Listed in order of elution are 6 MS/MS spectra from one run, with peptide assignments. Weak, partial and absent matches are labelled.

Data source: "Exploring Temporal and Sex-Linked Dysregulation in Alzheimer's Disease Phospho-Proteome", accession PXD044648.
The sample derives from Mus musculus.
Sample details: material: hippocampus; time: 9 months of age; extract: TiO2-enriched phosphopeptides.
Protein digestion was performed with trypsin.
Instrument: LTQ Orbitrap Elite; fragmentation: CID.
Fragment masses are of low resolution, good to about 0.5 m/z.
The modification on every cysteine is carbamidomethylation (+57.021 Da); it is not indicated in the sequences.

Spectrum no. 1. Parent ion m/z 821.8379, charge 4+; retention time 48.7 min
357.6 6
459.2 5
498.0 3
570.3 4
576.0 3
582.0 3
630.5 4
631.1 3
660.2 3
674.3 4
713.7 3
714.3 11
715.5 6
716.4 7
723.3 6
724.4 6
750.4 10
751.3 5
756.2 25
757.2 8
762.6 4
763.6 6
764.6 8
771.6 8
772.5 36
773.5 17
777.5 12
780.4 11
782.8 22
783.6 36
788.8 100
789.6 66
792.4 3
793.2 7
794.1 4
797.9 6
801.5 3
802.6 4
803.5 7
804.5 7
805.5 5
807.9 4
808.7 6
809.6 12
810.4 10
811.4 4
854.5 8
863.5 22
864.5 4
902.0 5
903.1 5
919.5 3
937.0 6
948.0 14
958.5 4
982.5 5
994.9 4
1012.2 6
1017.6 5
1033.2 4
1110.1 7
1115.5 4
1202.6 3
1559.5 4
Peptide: ELVGDTGSQEGDNEQPSGS(+79.97)ETEEDPSASPQK (0.30); or ELVGDTGSQEGDNEQPS(+79.97)GSETEEDPSASPQK (0.15); or ELVGDTGSQEGDNEQPSGSET(+79.97)EEDPSASPQK (0.10)
Peak labels for the leading candidate: 459.2: y4+ | 714.3: y7+ | 958.5: y9+ | 1559.5: b15+ | 780.4: b15++ | 854.5: y16-H2O++ | 771.6: y14++ or b15-H2O++ | 863.5: y16++ or b17-H2O++ | 715.5: y7+ isotope

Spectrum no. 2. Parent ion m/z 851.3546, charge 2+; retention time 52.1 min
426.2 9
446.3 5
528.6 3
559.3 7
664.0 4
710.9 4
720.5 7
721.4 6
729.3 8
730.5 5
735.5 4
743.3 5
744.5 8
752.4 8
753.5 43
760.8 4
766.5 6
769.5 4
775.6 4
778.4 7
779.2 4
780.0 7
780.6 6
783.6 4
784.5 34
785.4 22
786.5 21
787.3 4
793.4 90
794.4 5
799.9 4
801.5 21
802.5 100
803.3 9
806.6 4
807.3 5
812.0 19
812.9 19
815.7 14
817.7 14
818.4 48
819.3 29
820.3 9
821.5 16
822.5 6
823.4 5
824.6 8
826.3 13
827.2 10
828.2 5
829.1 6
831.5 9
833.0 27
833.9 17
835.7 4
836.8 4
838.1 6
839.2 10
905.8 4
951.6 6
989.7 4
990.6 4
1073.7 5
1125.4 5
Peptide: GSHS(+79.97)QSSS(+79.97)PGALTLGR (0.50); or GSHSQS(+79.97)SS(+79.97)PGALTLGR (0.20); or GSHSQSS(+79.97)S(+79.97)PGALTLGR (0.15)
From protein: Synapsin-1 (Syn1, O88935)
Organism: Mus musculus
Peak labels for the leading candidate: 446.3: y4+ | 784.5: y8+ | 951.6: y9+ | 766.5: y8-H2O+ | 802.5: parent-H3PO4++ | 785.4: y8+ isotope

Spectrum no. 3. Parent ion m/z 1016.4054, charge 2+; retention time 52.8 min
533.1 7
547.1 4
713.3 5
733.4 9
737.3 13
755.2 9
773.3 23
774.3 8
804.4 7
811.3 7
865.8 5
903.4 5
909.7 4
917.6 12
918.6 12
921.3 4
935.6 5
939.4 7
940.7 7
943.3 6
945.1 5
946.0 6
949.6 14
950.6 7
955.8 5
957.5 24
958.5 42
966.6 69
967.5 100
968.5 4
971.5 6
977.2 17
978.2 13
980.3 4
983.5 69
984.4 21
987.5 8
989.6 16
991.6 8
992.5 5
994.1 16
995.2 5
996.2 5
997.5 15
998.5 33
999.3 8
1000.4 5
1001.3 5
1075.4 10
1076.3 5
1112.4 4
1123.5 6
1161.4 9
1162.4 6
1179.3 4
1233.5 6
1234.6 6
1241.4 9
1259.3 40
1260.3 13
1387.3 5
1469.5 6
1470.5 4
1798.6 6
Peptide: M(+15.99)GPSSSPIPSPS(+79.97)PS(+79.97)PTDSK (0.90)
From protein: Protein kinase C gamma type (Prkcg, P63318)
Organism: Mus musculus
Peak labels: 547.1: y5+ | 811.3: y7+ | 1075.4: y9+ | 1259.3: y11+ | 1469.5: y13+ | 773.3: b8+ | 957.5: b10+ | 1798.6: b17+ | 713.3: y7-H3PO4+ | 977.2: y9-H3PO4+ | 1161.4: y11-H3PO4+ | 1241.4: y11-H2O+ | 755.2: b8-H2O+ | 939.4: b10-H2O+ | 1123.5: b12-H3PO4+ | 1387.3: b14-H3PO4+ | 967.5: parent-H3PO4++ | 774.3: b8+ isotope | 1076.3: y9+ isotope | 1260.3: y11+ isotope | 1470.5: y13+ isotope

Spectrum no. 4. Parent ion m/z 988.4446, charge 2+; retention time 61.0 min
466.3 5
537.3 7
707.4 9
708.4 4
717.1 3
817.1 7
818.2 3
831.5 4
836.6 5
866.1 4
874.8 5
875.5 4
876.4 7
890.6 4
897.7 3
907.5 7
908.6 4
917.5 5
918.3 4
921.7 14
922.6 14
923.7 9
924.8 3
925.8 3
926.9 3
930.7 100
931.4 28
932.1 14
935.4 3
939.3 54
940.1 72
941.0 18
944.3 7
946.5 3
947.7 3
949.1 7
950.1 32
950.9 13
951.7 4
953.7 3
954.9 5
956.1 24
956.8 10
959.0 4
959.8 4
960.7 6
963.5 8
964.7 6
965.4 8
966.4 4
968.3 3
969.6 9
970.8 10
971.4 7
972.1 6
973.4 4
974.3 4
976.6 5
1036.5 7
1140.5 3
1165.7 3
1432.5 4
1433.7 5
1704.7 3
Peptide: NISLSS(+79.97)EEEAEGLAGHPR (0.55); or NISLS(+79.97)SEEEAEGLAGHPR (0.35); or NIS(+79.97)LSSEEEAEGLAGHPR (0.05)
From protein: Rab-like protein 6 (Rabl6, Q5U3K5)
Organism: Mus musculus
Peak labels for the leading candidate: 466.3: y4+ | 537.3: y5+ | 707.4: y7+ | 836.6: y8+ | 907.5: y9+ | 1036.5: y10+ | 1165.7: y11+ | 831.5: y15++ | 1140.5: b10+ | 1704.7: b16+ | 890.6: y9-NH3+ | 971.4: b9-H3PO4+ | 939.3: parent-H3PO4++ | 708.4: y7+ isotope | 908.6: y9+ isotope

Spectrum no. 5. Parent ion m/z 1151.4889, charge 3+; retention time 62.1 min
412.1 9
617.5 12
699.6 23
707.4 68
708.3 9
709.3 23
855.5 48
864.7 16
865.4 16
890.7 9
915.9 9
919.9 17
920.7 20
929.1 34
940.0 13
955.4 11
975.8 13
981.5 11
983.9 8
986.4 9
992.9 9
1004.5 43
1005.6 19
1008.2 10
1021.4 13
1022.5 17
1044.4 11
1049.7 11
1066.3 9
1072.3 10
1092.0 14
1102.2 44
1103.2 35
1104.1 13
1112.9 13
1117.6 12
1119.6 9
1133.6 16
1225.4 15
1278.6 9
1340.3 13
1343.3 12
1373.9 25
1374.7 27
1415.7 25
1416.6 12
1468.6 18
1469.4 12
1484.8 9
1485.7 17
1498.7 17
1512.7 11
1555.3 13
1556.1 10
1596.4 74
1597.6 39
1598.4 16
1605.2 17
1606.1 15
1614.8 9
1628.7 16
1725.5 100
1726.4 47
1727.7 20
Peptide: LEEGVAS(+79.97)DEEEAEGAEPGSAPGQEPEAPPPATPQ (0.60)
Peak labels: 707.4: y7+ | 1004.5: y10+ | 1133.6: y11+ | 1415.7: y14+ | 1468.6: b13+ | 1725.5: b16+ | 983.9: b19++ | 1225.4: b24++ | 1373.9: b27++ | 986.4: y10-H2O+ | 1498.7: b15-H3PO4+ | 1596.4: b15+ or b32-H2O++ | 708.3: y7+ isotope | 1005.6: y10+ isotope | 1416.6: y14+ isotope | 1469.4: b13+ isotope | 1726.4: b16+ isotope

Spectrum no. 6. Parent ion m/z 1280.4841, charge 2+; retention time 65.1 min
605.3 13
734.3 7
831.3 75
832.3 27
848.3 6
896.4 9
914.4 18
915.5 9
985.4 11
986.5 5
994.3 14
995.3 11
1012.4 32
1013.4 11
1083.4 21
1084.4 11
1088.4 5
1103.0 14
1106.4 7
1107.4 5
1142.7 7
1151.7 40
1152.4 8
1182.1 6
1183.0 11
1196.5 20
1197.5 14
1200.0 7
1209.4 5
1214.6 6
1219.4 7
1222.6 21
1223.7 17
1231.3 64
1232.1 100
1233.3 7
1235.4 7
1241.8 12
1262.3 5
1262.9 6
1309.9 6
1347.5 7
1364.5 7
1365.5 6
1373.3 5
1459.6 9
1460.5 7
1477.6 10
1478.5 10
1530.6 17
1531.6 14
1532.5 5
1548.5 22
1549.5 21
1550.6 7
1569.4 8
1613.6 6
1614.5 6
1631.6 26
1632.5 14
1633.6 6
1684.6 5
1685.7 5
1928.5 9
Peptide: GSNPFEDEDDEELAT(+79.97)PEAEEEK (0.90)
From protein: Exocyst complex component 8 (Exoc8, Q6PGF7)
Organism: Mus musculus
Peak labels: 605.3: y5+ | 734.3: y6+ | 831.3: y7+ | 1012.4: y8+ | 1083.4: y9+ | 1196.5: y10+ | 1569.4: y13+ | 1684.6: y14+ | 1151.7: y19++ | 1106.4: b10+ | 1235.4: b11+ | 1364.5: b12+ | 1477.6: b13+ | 1548.5: b14+ | 914.4: y8-H3PO4+ | 994.3: y8-H2O+ | 985.4: y9-H3PO4+ | 1088.4: b10-H2O+ | 1347.5: b12-NH3+ | 1459.6: b13-H2O+ | 1530.6: b14-H2O+ | 1631.6: b15-H3PO4+ | 848.3: a8+ | 1231.3: parent-H3PO4++ | 832.3: y7+ isotope | 915.5: y8-H3PO4+ isotope | 986.5: y9-H3PO4+ isotope | 1013.4: y8+ isotope | 1084.4: y9+ isotope | 1107.4: b10+ isotope | 1197.5: y10+ isotope | 1365.5: b12+ isotope | 1478.5: b13+ isotope | 1549.5: b14+ isotope | 1632.5: b15-H3PO4+ isotope | 1685.7: y14+ isotope